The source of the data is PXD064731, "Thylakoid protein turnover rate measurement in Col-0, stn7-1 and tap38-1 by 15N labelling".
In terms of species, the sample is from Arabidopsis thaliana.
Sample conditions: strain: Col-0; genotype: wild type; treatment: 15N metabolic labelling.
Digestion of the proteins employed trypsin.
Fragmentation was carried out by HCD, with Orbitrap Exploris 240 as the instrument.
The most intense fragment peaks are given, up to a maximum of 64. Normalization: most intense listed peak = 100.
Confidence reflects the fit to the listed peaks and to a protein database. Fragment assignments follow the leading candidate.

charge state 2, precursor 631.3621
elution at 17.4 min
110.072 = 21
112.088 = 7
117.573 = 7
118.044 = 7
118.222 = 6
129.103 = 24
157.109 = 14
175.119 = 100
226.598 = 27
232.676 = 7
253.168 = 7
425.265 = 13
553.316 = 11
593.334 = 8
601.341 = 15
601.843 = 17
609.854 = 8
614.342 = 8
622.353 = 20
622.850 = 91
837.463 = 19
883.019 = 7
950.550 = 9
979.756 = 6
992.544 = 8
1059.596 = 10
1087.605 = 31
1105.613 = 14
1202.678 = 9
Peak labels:
y1	175.119
y3	425.265
y8	992.544
y9	1105.613
y9²⁺	553.316
b7	837.463
b8	950.550
b9	1087.605
y1-H2O	157.109
b2-NH3	253.168
parent-H2O²⁺	622.353
parent-NH3²⁺	622.850
immonium H	110.072
immonium R-NH3	112.088
Rank 1: RLTSHLELHR
Estimated confidence: confident
Competing matches: -
PTMs: none
Chemical formula: C54H92N20O15
Bond coverage: 5 of 9
From protein: Small ribosomal subunit protein uS15c (rps15, P56805)
Organism: Arabidopsis thaliana
Precursor neutral mass: 1260.710 Da